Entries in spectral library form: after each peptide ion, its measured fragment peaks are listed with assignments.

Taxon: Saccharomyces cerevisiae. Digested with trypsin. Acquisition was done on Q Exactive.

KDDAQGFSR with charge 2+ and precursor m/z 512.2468
84.081 ... 100 [immonium K-17]
86.097 ... 9
87.055 ... 3
101.107 ... 9 [a1]
129.102 ... 39
134.114 ... 3
147.113 ... 3
155.081 ... 3
158.092 ... 3 [y1-17]
175.118 ... 10 [y1]
226.118 ... 4 [b2-18]
244.129 ... 4 [b2]
244.165 ... 9
246.155 ... 12
262.150 ... 3 [y2]
359.155 ... 4 [b3]
466.236 ... 16 [y4]
481.234 ... 3
503.730 ... 5 [p-17^2]
594.296 ... 11 [y5]
665.334 ... 20 [y6]
780.361 ... 25 [y7]
782.338 ... 9
895.383 ... 41 [y8]
Match confidence: confident, 99%

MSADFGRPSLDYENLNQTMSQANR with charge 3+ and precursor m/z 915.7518
191.084 ... 8 [a2]
201.069 ... 9 [b2-18]
202.082 ... 23
213.159 ... 9
218.149 ... 7
219.079 ... 21 [b2]
228.134 ... 10 [int NL]
272.106 ... 8 [b3-18]
273.117 ... 7
274.102 ... 7 [int SAD]
289.161 ... 20 [y2]
298.175 ... 8 [int PSL]
344.156 ... 6 [int NQT]
360.198 ... 25 [y3]
372.188 ... 6
405.143 ... 22 [b4]
411.260 ... 8
428.286 ... 71
488.256 ... 25 [y4]
499.321 ... 11
575.288 ... 80 [y5]
634.291 ... 9
706.326 ... 80 [y6]
765.333 ... 24 [b7]
783.843 ... 9
792.341 ... 8 [b14^2]
807.374 ... 98 [y7]
819.357 ... 8
897.395 ... 6 [b16-17^2]
906.415 ... 9
917.424 ... 7 [y8-18]
918.417 ... 24
935.425 ... 49 [y8]
950.528 ... 28
951.519 ... 6
1016.431 ... 8
1023.496 ... 7
1032.453 ... 42 [y9-17]
1034.488 ... 8
1046.489 ... 11
1049.478 ... 100 [y9]
1062.503 ... 10 [b10]
1108.492 ... 9
1127.535 ... 8
1144.539 ... 8
1162.560 ... 27 [y10]
1177.531 ... 43 [b11]
1191.518 ... 18
1259.595 ... 27
1270.551 ... 9
1276.604 ... 7 [y11]
1277.587 ... 8
1340.600 ... 21 [b12]
1346.655 ... 34
1347.625 ... 21
1417.668 ... 8
1469.637 ... 27 [b13]
1470.630 ... 29 [b13 iso1]
1556.684 ... 9
1583.670 ... 25 [b14]
1618.744 ... 11
1668.756 ... 9
1696.791 ... 8
1697.767 ... 8
Match confidence: confident, 99%

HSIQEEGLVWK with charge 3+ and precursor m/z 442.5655
101.071 ... 17 [immonium Q]
102.055 ... 88 [immonium E]
110.071 ... 67 [immonium H]
120.081 ... 48
126.055 ... 15
129.102 ... 67 [y1-18]
130.049 ... 14
130.086 ... 31 [y1-17]
136.075 ... 79
141.102 ... 16
143.117 ... 85
147.112 ... 70 [y1]
155.117 ... 45
159.091 ... 31 [immonium W]
169.097 ... 19
171.076 ... 24
171.112 ... 57
175.119 ... 36
199.071 ... 13
199.180 ... 28
203.120 ... 43
207.112 ... 33
225.097 ... 65 [b2]
241.081 ... 32
246.180 ... 74
251.150 ... 16
258.144 ... 13
286.153 ... 15
288.202 ... 24
290.160 ... 35
319.210 ... 56
327.717 ... 54
333.191 ... 93 [y2]
338.181 ... 53 [b3]
355.208 ... 39
373.254 ... 12
375.752 ... 29
387.270 ... 26
426.276 ... 19
432.260 ... 44 [y3]
460.196 ... 98
466.239 ... 42 [b4]
469.792 ... 14
486.337 ... 31
489.303 ... 13
500.354 ... 55
520.766 ... 12
557.374 ... 34
561.247 ... 13
575.243 ... 19
578.254 ... 13 [b5-17]
592.272 ... 19
595.281 ... 38 [b5]
602.364 ... 61 [y5]
623.258 ... 87
637.411 ... 42
654.427 ... 100
705.370 ... 31
731.404 ... 14 [y6]
795.344 ... 22
806.420 ... 40
953.494 ... 15
965.453 ... 23
1040.519 ... 26
Match confidence: confident, 99%